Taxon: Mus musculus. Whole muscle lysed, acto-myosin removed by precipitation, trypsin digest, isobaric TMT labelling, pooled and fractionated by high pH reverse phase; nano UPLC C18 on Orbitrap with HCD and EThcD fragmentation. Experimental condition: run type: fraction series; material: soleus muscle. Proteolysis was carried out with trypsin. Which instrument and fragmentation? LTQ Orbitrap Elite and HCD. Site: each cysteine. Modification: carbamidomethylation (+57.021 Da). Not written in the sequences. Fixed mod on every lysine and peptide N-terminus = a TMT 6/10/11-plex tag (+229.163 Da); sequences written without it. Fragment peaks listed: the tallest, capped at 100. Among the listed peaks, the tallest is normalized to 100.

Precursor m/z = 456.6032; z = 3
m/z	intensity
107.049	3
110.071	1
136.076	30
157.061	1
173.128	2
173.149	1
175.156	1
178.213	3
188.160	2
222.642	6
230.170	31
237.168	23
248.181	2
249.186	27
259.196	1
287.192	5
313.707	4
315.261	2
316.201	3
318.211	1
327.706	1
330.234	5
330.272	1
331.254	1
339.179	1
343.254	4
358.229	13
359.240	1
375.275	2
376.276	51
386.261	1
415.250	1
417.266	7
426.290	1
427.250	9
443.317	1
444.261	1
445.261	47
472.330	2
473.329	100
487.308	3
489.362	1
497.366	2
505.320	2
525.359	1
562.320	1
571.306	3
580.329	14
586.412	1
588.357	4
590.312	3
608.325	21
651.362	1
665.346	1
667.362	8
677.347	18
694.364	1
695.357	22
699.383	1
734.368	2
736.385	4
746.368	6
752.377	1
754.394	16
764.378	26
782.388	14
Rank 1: GASYSSIPK
Estimated confidence: 0.99
Elemental formula: C56[13C]8H104N12[15N]2O18
Theoretical neutral mass: 1366.7862 Da
Error: +1.1 ppm
Cleavages seen: 8 of 8
Protein's organism: Mus musculus
Measured neutral mass: 1366.788 Da
Peak assignments: [(376.28, "y1"), (473.33, "y2"), (237.17, "y2(2+)"), (586.41, "y3"), (287.19, "b1"), (358.23, "b2"), (445.26, "b3"), (608.33, "b4"), (695.36, "b5"), (782.39, "b6"), (427.25, "b3-H2O"), (590.31, "b4-H2O"), (677.35, "b5-H2O"), (764.38, "b6-H2O"), (259.20, "a1"), (330.23, "a2"), (417.27, "a3"), (580.33, "a4"), (667.36, "a5"), (754.39, "a6"), (136.08, "Imm-Y"), (230.17, "cleaved tag")]